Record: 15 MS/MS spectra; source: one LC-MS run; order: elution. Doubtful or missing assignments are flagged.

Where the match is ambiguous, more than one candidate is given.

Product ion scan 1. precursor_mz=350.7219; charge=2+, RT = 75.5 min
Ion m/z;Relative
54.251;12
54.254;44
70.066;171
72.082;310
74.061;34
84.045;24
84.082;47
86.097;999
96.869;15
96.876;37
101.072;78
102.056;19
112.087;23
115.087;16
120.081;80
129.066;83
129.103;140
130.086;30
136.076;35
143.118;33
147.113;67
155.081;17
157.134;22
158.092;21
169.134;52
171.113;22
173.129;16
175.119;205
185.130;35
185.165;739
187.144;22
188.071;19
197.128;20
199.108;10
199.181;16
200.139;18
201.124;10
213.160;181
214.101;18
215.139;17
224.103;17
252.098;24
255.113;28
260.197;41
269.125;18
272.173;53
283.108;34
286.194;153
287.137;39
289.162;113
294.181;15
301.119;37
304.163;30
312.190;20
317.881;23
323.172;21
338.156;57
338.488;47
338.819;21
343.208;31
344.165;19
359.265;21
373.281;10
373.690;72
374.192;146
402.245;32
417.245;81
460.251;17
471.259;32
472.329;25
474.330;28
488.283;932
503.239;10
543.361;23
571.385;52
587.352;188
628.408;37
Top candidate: AGPTLLK via the M+1 peak 85%
Monoisotopic mass: 698.4327 Da; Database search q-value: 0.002; Residues whose order the peaks leave open: none
What each peak is:
immonium P	70.066
immonium T	74.061
immonium K-17	84.082
immonium L/I	86.097
a2	101.072
b2	129.066
y1-18	129.103
y1-17	130.086
y1	147.113
y2	260.197
y5^2	286.194
int PTL-18	294.181
int PTL	312.190
y3	373.281
y4	474.330
y5	571.385
y6	628.408

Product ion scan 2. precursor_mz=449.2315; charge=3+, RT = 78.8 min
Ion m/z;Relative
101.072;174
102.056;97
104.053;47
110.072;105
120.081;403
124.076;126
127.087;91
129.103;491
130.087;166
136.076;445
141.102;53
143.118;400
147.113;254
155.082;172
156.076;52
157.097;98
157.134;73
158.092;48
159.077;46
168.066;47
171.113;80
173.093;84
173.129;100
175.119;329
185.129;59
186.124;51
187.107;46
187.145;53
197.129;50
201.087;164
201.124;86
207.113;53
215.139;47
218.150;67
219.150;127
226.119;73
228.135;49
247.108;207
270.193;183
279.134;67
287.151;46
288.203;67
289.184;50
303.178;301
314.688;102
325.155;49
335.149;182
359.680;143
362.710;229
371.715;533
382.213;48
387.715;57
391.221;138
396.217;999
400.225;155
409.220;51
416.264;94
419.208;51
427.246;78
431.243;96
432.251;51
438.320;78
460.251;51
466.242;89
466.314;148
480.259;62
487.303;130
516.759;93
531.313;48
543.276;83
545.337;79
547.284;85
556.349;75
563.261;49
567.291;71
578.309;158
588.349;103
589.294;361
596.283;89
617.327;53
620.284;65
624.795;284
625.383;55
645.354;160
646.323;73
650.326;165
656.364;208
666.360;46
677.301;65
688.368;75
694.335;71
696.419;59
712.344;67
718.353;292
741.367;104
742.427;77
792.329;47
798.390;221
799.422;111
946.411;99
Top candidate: RIPVSN(+0.98)GGIDC(+57.02)R via the M+1 peak 65%; alternatively RIPVSNGGIDC(+57.02)R via the M+2 peak 5%
The 1 Da shift has two readings: isotope or deamidation.
What each peak is, assuming the first:
b2-17^2	127.087
y1-17	158.092
y1	175.119
b2	270.193
y2	335.149
a4	438.320
b4	466.314
y4	563.261
y5	620.284
y6	677.301
y7	792.329

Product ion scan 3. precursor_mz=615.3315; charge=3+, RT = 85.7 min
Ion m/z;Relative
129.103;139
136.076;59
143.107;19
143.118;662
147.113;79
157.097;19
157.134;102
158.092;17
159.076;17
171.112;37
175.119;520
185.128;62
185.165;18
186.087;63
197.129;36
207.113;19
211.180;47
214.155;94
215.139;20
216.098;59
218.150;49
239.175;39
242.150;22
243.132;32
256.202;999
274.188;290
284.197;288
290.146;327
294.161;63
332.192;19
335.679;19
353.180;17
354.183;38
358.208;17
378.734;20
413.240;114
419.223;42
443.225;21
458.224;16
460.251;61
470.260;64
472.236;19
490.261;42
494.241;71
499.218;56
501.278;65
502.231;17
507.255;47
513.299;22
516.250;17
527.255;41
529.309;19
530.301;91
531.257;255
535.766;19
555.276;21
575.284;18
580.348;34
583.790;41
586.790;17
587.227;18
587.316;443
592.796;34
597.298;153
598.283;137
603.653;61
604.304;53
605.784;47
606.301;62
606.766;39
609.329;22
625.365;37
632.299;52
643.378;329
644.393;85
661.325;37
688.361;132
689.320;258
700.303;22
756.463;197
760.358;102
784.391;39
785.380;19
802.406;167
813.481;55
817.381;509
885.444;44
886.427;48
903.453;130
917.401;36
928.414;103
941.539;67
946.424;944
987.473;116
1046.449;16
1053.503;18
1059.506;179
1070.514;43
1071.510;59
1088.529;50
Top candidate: KSAATALIGQTNTPASGGAK 90%
Monoisotopic mass: 1842.9799 Da; Precursor mass error: -3.9 ppm; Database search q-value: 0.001; Residues whose order the peaks leave open: K1-A4, T5-A6
What each peak is:
y1-18	129.103
y1	147.113
int GGA	186.087
int ASG	216.098
y2	218.150
int LIG	284.197
y7^2	294.161
y4	332.192
y8-18^2	335.679
b4	358.208
b8^2	378.734
y5	419.223
y10-18^2	443.225
y6	490.261
y11-18^2	507.255
b6	530.301
y12-18^2	535.766
y7	587.316
y13-17^2	592.796
prec-18^3	609.329
b7-18	625.365
b7	643.378
y8	688.361
b8	756.463
y9-18	784.391
y9-17	785.380
y9	802.406
b9	813.481
y10-18	885.444
y10-17	886.427
y10	903.453
b10	941.539
y12-18	1070.514
y12-17	1071.510
y12	1088.529

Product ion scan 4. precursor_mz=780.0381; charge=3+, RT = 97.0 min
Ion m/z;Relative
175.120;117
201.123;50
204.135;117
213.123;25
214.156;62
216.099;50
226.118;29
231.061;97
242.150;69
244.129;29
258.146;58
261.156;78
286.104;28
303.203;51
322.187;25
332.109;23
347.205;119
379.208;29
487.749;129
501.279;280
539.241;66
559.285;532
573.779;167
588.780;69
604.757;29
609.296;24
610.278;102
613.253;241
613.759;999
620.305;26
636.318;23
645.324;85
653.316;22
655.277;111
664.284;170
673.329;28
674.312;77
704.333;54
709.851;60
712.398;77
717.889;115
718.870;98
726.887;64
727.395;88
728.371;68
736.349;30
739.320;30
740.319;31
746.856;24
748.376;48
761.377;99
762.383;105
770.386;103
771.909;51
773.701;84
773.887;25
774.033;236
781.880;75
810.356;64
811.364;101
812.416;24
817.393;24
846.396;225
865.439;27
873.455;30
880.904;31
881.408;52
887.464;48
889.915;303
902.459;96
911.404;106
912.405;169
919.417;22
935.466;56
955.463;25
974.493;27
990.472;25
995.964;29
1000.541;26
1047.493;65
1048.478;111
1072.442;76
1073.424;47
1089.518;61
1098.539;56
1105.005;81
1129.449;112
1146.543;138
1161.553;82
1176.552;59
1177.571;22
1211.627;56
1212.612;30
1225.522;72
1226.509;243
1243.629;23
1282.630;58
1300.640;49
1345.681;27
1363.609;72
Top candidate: KDGQQFSQELSDKATDPDTAR via the M+1 peak 99%
Monoisotopic mass: 2336.0880 Da; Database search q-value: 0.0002; Residues whose order the peaks leave open: G3-F6, S7-Q8, P17-D18, T19-A20
What each peak is:
y1	175.120
b2-18	226.118
b2	244.129
y3	347.205
y9^2	487.749
y5	559.285
y11^2	588.780
y12-18^2	636.318
y12^2	645.324
y6	674.312
b6	704.333
y13^2	709.851
prec-18^3	773.701
prec-17^3	774.033
b14^2	781.880
y15^2	817.393
y8	846.396
b16-18^2	880.904
b16-17^2	881.408
b16^2	889.915
b8	919.417
y9	974.493
b18^2	995.964
y19^2	1047.493
b9	1048.478
y10	1089.518
y20^2	1105.005
b10	1161.553
y11	1176.552
b12	1363.609

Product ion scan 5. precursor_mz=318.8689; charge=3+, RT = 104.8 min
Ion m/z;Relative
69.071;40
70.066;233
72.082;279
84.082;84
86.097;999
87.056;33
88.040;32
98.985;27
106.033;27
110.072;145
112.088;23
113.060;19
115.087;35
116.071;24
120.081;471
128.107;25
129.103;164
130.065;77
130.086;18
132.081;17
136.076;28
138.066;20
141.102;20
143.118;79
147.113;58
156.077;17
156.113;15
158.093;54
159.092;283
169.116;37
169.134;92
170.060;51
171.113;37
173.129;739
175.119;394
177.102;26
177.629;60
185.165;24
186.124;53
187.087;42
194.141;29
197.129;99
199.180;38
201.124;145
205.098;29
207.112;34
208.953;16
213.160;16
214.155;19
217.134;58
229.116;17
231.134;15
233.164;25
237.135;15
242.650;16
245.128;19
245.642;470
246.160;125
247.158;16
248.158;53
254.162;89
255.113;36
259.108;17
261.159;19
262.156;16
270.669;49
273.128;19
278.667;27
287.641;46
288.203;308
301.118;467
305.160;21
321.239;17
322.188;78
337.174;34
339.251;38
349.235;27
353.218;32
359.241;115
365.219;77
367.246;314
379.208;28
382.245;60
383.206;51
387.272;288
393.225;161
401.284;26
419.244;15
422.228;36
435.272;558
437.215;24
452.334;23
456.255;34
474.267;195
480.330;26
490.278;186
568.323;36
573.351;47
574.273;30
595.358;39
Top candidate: RPLIDLAR via the M+1 peak 99%
Monoisotopic mass: 952.5818 Da; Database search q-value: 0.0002; Residues whose order the peaks leave open: R1-P2
What each peak is:
immonium P	70.066
immonium L/I	86.097
immonium D	88.040
immonium R-17	112.088
y1-17	158.093
y1	175.119
b2-17	237.135
y2	246.160
b2	254.162
a3	339.251
b3-18	349.235
y3	359.241
b3	367.246
a4	452.334
y4-18	456.255
y4	474.267
b4	480.330
b5	595.358

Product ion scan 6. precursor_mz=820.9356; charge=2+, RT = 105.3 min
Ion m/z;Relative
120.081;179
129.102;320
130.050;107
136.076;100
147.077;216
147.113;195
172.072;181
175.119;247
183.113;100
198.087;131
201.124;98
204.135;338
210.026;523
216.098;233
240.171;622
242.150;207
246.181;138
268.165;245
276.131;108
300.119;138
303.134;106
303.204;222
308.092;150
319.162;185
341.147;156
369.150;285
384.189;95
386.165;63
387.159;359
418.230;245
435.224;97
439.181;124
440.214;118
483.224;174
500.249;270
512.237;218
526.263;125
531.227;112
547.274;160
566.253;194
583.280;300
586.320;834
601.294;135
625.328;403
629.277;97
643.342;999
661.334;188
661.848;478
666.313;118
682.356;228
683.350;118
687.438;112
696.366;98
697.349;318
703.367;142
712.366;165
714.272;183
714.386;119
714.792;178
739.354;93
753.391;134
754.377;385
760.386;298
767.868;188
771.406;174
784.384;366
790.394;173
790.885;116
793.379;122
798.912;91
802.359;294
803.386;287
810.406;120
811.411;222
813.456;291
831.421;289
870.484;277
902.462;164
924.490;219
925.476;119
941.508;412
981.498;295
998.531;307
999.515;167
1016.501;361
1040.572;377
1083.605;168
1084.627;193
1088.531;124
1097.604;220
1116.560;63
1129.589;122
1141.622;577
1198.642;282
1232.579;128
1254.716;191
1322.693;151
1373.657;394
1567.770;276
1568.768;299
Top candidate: unidentified

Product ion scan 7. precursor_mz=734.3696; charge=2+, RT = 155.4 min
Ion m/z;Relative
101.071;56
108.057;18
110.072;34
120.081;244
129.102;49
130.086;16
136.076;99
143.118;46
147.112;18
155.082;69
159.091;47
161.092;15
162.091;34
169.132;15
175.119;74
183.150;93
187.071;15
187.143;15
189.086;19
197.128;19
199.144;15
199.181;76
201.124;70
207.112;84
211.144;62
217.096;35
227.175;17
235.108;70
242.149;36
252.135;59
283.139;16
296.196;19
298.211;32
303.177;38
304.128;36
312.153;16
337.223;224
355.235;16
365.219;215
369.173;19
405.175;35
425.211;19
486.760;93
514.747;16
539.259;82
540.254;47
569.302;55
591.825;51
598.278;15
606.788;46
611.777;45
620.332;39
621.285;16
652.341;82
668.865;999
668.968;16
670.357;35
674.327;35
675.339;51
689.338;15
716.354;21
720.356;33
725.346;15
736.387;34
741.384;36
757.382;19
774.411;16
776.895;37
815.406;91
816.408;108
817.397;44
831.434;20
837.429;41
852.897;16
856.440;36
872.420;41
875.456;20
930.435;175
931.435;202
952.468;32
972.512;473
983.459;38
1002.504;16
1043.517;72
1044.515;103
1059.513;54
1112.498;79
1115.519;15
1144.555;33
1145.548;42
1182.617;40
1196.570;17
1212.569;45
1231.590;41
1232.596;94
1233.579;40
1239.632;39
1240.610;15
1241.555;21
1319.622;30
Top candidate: LLQC(+57.02)DTAETLFR via the M+1 peak 95%
Monoisotopic mass: 1465.7235 Da; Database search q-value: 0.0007; Residues whose order the peaks leave open: D5-T6, A7-E8, T9-L10
What each peak is:
immonium Q	101.071
immonium F	120.081
y1	175.119
a2	199.181
b2	227.175
b3-18	337.223
b3	355.235
y10-18^2	611.777
prec-17^2	725.346
y6	736.387
b8	931.435
y8	952.468
y9	1112.498
b10	1145.548

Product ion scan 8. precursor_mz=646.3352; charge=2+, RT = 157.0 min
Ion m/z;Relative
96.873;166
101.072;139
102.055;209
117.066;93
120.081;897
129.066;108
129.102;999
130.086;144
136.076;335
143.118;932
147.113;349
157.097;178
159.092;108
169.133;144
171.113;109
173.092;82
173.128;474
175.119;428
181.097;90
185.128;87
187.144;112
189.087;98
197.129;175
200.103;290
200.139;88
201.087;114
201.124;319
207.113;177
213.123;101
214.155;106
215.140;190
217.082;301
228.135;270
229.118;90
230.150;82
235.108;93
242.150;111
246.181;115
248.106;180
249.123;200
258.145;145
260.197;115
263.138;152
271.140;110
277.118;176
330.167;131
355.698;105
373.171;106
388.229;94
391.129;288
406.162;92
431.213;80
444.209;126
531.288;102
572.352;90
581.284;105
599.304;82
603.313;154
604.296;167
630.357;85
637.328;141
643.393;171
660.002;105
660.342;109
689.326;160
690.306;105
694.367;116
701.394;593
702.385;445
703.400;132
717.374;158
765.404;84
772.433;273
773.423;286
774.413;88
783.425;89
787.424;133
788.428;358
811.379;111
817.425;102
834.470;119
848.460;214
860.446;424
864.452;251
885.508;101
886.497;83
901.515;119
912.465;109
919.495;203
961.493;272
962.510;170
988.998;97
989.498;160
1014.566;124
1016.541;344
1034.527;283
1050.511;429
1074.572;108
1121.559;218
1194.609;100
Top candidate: TDLTSAVEEAVR via the M+1 peak 90%
Monoisotopic mass: 1289.6463 Da; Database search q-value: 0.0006; Residues whose order the peaks leave open: T1-D2, E8-V11
What each peak is:
immonium E	102.055
y1	175.119
a2	189.087
b2	217.082
b3	330.167
b4	431.213
y5	603.313
prec-17^2	637.328
y6	702.385
y7	773.423
y8	860.446
y9	961.493
y10	1074.572

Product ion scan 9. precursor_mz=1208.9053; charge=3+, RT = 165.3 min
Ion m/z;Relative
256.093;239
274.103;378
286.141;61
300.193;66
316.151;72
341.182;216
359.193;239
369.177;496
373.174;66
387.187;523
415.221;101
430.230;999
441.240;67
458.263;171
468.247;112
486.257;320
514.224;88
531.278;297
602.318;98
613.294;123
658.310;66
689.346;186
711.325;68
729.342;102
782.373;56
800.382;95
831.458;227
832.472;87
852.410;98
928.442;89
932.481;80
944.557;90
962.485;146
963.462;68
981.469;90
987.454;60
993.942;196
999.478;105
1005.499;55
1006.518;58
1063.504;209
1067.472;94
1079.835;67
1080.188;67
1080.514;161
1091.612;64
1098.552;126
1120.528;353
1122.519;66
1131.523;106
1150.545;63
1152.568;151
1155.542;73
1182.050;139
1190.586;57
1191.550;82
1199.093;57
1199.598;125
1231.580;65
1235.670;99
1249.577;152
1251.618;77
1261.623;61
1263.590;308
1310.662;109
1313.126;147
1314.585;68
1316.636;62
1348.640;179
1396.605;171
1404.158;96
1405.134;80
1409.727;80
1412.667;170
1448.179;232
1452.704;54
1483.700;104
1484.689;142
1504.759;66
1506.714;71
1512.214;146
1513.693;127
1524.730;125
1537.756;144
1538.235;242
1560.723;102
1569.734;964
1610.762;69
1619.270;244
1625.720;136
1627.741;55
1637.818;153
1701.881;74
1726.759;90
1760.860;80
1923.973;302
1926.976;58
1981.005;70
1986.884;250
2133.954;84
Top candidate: ADSLVN(+0.98)GAAQAVYTKFPYTTQM(+15.99)EGPNYSATPEGK via the M+1 peak 90%
Monoisotopic mass: 3622.6774 Da; Residues whose order the peaks leave open: A1-S3, P17-Y18, T20-Q21, P25-N26, P31-K34
What each peak is:
b3-18	256.093
b3	274.103
int SLV	300.193
y3-17	316.151
a4	359.193
b4-18	369.177
b4	387.187
int DSLV	415.221
y4	430.230
a5	458.263
b5-18	468.247
b5	486.257
y5	531.278
y6	602.318
b7	658.310
y7	689.346
b8-18	711.325
b8	729.342
b9-18	782.373
b9	800.382
y8	852.410
b10	928.442
b11-18	981.469
y18^2	993.942
b11	999.478
y10	1063.504
y19^2	1067.472
b12	1098.552
y11	1120.528
y20-18^2	1122.519
y20^2	1131.523
y21^2	1182.050
y12-18	1231.580
y12	1249.577
b13	1261.623
y22^2	1263.590
y23^2	1313.126
y24-64^2	1316.636
y24^2	1348.640
y13	1396.605
y25-17^2	1404.158
y25^2	1412.667
y26^2	1448.179
y27^2	1483.700
y28^2	1512.214
y29-18^2	1560.723
y29^2	1569.734
y30-17^2	1610.762
y30^2	1619.270
y15	1625.720
b16	1637.818
y16	1726.759
y18	1986.884
y19	2133.954

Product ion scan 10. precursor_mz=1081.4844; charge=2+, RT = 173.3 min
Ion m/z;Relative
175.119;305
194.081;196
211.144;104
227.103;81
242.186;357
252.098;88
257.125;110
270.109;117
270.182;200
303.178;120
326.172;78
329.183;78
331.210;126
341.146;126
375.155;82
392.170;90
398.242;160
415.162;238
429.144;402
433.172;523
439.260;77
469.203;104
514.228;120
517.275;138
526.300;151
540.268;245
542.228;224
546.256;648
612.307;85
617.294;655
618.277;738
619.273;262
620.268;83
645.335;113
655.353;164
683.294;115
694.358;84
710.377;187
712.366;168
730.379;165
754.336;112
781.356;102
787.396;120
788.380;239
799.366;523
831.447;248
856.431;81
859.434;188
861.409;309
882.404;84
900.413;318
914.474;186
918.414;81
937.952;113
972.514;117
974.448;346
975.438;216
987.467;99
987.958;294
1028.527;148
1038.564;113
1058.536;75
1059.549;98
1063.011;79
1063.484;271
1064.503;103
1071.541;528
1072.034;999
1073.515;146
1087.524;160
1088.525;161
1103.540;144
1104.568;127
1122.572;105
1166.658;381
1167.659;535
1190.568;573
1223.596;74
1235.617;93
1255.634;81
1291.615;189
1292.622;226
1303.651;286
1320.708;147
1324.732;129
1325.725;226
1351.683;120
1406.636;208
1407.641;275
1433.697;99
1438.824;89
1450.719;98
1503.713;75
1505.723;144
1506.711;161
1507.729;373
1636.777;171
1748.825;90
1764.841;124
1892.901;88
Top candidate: ADPEN(+0.98)QVDGFLGEGLPEGC(+57.02)R via the M+1 peak 75%; alternatively ADPENQVDGFLGEGLPEGC(+57.02)R via the M+2 peak 10%; alternatively ADPENQ(+0.98)VDGFLGEGLPEGC(+57.02)R via the M+1 peak 5%
The 1 Da shift has two readings: isotope or deamidation.
What each peak is, assuming the first:
y1	175.119
y3-17	375.155
y3	392.170
y5	618.277
y7	788.380
y8-17	900.413
y9	974.448
y18^2	987.958
y10	1087.524
y10 M+1	1088.525
y12	1291.615
y12 M+1	1292.622
y13	1406.636
y13 M+1	1407.641
y14	1505.723
y16	1748.825

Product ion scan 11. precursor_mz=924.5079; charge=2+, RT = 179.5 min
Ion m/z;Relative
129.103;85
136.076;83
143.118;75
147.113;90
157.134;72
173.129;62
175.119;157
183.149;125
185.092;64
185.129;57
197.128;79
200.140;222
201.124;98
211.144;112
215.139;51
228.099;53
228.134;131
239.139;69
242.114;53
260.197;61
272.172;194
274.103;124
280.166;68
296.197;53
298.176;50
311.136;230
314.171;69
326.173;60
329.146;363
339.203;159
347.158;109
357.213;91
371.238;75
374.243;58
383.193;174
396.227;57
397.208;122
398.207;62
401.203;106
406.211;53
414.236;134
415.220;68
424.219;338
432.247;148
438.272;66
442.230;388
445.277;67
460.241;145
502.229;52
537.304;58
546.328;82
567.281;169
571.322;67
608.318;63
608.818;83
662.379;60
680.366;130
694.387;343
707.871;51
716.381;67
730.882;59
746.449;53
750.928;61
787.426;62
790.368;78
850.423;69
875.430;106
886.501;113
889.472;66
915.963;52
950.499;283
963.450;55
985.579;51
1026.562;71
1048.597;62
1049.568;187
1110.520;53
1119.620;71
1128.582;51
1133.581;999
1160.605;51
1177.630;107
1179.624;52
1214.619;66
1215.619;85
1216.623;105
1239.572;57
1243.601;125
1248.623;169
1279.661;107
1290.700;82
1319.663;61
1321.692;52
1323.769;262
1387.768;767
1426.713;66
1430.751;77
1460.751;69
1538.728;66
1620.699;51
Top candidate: SGTTLPLQVGM(+15.99)SLTANIK via the M+1 peak 99%
Monoisotopic mass: 1845.9870 Da; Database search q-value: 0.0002; Residues whose order the peaks leave open: S1-T4, G10-M11, S12-L13
What each peak is:
y1-18	129.103
y1	147.113
b3-18	228.099
y2	260.197
b4-18	329.146
int PLQ	339.203
b4	347.158
y3-17	357.213
y3	374.243
a5	432.247
int PLQV	438.272
b5-18	442.230
y4	445.277
b5	460.241
y5	546.328
y13^2	694.387
y7	746.449
y14^2	750.928
y9-64	886.501
y9	950.499
y10	1049.568
y11-17	1160.605
y11	1177.630
y12	1290.700
y13-64	1323.769
y13	1387.768

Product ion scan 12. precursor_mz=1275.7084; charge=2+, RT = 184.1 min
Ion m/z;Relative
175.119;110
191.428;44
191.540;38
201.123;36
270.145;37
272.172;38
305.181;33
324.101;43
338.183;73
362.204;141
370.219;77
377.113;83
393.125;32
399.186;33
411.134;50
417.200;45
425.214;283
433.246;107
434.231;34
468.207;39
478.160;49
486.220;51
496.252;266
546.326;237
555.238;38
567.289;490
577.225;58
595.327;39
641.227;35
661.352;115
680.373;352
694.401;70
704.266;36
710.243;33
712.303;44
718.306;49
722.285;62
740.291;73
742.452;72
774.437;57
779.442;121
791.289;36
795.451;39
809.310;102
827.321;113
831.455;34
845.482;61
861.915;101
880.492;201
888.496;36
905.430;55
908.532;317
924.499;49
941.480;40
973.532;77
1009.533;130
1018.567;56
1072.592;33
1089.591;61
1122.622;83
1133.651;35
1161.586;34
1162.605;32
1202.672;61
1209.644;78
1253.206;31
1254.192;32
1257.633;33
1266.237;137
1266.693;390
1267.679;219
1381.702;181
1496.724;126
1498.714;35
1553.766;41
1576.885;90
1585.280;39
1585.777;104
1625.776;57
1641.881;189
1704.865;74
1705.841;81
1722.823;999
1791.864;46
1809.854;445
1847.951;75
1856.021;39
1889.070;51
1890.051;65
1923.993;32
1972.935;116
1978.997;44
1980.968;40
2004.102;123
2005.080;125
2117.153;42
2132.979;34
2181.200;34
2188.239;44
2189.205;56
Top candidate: VRNPGAVTLPQGSSLVQAIDLAGGTK via the M+1 peak 99%
Monoisotopic mass: 2548.3973 Da; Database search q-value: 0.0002; Residues whose order the peaks leave open: V1-N3, P4-A6, P10-Q11, S13-L15, G24-K26
What each peak is:
y3	305.181
y4	362.204
b3	370.219
y5	433.246
y6	546.326
b6	595.327
y7	661.352
y14^2	680.373
b7	694.401
y8	774.437
b8	795.451
y9	845.482
b18^2	888.496
b9	908.532
y10	973.532
y11	1072.592
b11	1133.651
prec-17^2	1266.693
b16	1576.885
y17	1641.881
y19	1856.021
b19	1889.070
b20	2004.102
b21	2117.153
b22	2188.239

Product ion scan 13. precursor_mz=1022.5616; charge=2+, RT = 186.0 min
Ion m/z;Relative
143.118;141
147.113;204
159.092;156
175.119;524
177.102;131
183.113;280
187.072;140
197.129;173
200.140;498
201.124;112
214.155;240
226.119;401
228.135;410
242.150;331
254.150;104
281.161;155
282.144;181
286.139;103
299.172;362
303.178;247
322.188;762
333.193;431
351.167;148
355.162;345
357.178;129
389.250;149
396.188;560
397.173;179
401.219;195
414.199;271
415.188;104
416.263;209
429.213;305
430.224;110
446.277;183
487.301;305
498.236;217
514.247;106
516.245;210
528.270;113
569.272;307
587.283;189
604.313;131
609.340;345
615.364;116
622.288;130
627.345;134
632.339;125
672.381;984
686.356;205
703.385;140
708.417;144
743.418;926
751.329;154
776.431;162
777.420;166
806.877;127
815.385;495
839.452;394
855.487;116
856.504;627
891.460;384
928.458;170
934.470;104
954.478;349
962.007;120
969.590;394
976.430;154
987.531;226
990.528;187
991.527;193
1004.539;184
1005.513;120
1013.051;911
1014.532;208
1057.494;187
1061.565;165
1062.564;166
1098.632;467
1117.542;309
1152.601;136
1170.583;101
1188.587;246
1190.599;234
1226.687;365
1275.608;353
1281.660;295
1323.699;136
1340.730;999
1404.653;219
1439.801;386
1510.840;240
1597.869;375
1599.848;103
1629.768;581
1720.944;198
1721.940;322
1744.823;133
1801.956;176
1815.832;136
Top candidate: QLGFSAVNQELLAGQALQR via the M+1 peak 99%
Monoisotopic mass: 2042.0909 Da; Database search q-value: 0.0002; Residues whose order the peaks leave open: Q1-L2
What each peak is:
y1	175.119
a2	214.155
b2	242.150
b3-18	281.161
b3-17	282.144
b3	299.172
y2	303.178
y3	416.263
b4-17	429.213
y4	487.301
b5-17	516.245
b6-17	587.283
b6	604.313
y5	615.364
y6	672.381
b7-17	686.356
b7	703.385
y7	743.418
y8	856.504
b9-17	928.458
y9	969.590
prec-18^2	1013.051
b10-17	1057.494
y10	1098.632
b11-17	1170.583
y11	1226.687
y12-17	1323.699
y12	1340.730
y13	1439.801
y14	1510.840
y15	1597.869
y17	1801.956

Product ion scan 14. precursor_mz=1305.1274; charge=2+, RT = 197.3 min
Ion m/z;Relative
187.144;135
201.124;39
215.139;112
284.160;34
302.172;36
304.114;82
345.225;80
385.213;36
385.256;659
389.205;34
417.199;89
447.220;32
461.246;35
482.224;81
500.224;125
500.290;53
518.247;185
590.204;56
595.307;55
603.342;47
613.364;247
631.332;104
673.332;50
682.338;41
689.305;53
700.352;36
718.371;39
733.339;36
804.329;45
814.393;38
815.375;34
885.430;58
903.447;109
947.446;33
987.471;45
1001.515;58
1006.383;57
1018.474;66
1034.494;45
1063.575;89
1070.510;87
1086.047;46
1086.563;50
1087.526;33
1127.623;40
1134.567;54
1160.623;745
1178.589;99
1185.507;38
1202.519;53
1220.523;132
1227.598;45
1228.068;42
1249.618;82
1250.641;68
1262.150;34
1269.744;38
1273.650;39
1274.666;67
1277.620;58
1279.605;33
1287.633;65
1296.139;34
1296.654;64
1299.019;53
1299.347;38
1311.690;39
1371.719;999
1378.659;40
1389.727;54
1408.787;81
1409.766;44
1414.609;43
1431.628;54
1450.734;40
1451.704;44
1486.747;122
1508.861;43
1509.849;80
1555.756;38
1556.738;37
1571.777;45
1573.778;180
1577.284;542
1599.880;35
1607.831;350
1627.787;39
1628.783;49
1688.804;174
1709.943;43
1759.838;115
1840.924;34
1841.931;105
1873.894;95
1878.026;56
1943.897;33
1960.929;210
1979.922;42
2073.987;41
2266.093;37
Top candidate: TISTDISNADSDPNPHIW(+31.99)LDPIR 85%
Monoisotopic mass: 2608.2405 Da; Precursor mass error: -0.1 ppm; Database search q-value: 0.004; Residues whose order the peaks leave open: T1-I2, T4-D5, N8-A9, S11-D12, P13-N14, P15-W18, P21-R23
What each peak is:
a2	187.144
int IS	201.124
b2	215.139
b3-18	284.160
b3	302.172
int STD	304.114
b4-18	385.213
y3	385.256
int ISTD	417.199
y4	500.290
b5	518.247
y5	613.364
b6	631.332
b7-18	700.352
b7	718.371
b8-18	814.393
b8-17	815.375
b9-18	885.430
b9	903.447
b10	1018.474
y8-18	1063.575
y9-18	1160.623
b12-18	1202.519
b12	1220.523
y10-18	1274.666
prec-18^2	1296.139
y11-18	1371.719
y11	1389.727
b14-17	1414.609
b14	1431.628
y12-18	1486.747
y13-18	1573.778
y14-18	1688.804
y15-18	1759.838
y16-18	1873.894
y17-18	1960.929
y18-18	2073.987

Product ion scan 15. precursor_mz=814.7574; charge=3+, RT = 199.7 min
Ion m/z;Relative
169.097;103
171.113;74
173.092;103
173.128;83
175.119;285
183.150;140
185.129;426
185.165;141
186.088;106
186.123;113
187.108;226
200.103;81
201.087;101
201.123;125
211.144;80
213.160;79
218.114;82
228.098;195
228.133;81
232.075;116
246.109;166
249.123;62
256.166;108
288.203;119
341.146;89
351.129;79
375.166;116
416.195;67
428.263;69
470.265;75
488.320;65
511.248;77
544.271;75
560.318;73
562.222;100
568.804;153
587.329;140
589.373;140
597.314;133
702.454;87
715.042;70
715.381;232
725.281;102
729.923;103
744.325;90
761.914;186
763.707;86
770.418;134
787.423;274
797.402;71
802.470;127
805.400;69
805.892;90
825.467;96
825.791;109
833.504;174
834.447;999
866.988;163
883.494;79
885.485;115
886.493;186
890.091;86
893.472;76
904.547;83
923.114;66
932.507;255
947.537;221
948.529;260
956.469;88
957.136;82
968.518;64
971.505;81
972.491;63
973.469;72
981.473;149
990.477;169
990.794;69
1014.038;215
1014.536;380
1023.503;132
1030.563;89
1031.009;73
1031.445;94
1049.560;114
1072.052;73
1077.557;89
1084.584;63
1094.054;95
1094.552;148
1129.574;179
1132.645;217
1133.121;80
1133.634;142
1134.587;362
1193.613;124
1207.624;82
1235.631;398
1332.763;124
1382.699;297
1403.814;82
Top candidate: LAAC(+57.02)YMESLASLK(+57.02)IPATGYGIR 90%
Monoisotopic mass: 2441.2447 Da; Precursor mass error: +2.3 ppm; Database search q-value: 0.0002; Residues whose order the peaks leave open: L1-A2, S8-L9, S11-L12, P15-G20
What each peak is:
y1	175.119
b2	185.129
b3	256.166
y2	288.203
b4	416.195
y15^2	802.470
y8	834.447
y16^2	866.988
y17^2	932.507
y9	947.537
y18^2	1014.038
y18^2 M+1	1014.536
y19^2	1094.054
y19^2 M+1	1094.552
y20^2	1129.574
y10	1132.645
b21^2	1134.587
y12	1332.763
y13	1403.814

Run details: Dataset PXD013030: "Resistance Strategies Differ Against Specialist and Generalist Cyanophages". Experimental condition: organism: Synechococcus; treatment: cyanophage infection. enzyme=trypsin. MS2 spectra: HCD, acquired on Q Exactive.